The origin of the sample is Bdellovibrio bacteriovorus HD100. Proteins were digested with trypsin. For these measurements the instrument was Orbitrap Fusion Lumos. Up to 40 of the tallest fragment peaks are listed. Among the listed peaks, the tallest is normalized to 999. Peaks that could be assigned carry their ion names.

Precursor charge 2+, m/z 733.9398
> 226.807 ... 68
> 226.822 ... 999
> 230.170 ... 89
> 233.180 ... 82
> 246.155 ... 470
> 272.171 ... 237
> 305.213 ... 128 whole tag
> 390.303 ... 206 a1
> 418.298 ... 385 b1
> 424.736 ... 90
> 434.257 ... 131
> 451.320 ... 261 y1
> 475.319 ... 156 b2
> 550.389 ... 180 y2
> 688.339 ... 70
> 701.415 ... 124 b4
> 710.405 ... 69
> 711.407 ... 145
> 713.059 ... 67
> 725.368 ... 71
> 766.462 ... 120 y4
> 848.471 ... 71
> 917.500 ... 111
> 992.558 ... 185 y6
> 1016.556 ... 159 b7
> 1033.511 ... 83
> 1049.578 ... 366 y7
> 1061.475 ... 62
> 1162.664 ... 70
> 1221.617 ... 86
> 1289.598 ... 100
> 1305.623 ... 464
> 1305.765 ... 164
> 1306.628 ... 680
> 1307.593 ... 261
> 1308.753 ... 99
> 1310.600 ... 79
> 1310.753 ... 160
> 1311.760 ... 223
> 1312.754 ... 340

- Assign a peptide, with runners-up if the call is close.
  {"(tmtpro)-IGPESEVK(tmtpro)": "almost certain"}